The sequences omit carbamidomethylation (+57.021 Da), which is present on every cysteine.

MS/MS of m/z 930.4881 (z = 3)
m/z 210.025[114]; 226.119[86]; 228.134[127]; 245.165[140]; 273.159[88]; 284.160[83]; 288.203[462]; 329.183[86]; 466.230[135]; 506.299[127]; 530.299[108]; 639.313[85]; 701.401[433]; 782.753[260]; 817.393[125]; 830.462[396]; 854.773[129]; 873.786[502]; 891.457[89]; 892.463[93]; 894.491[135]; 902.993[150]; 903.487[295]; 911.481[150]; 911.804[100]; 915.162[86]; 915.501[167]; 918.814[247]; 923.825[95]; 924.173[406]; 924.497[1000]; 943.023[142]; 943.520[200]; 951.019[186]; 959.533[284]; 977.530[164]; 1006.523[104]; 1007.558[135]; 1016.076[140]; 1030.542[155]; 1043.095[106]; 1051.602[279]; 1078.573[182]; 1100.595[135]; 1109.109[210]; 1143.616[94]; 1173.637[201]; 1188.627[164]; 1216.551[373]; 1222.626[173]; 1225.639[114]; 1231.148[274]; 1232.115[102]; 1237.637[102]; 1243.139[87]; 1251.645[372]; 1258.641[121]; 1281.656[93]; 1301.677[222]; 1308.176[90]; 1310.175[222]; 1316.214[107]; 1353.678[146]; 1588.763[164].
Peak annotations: 228.134 [b3], 273.159 [y4^2], 288.203 [y2], 329.183 [b4], 701.401 [y5], 873.786 [y23^3], 894.491 [y15-NH3^2], 902.993 [y15^2], 911.481 [y24^3], 924.497 [p-H2O^3], 951.019 [y16-NH3^2], 959.533 [y16^2], 1007.558 [y17-NH3^2], 1016.076 [y17^2], 1043.095 [y18-NH3^2], 1051.602 [y18^2], 1100.595 [y19-NH3^2], 1109.109 [y19^2], 1173.637 [y20^2], 1222.626 [y21-NH3^2], 1231.148 [y21^2], 1243.139 [b23-NH3^2], 1251.645 [b23^2], 1281.656 [y22^2], 1301.677 [y23-NH3^2], 1308.176 [b24^2], 1310.175 [y23^2]
Peptide matches:
1. GLGTDEDAIISVLAYRNTAQRQEIR: confident, 99%
Modifications: none
Formula: C118H197N37O41
Calculated monoisotopic mass: 2788.4468 Da
Precursor mass error: -1.5 ppm
Backbone bonds with an ion: 14 of 24
Species: Homo sapiens
Precursor neutral mass: 2788.442 Da
Residues the ladder does not order: S11-Q20, Q22-E23

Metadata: The sample was sourced from Homo sapiens. Sample conditions: material: lung tissue; clinical group: lung adenocarcinoma tumor; method: nanoLC-MS/MS, Q Exactive Plus, data-dependent, label-free. Proteins were proteolysed with trypsin. Fragmentation by HCD.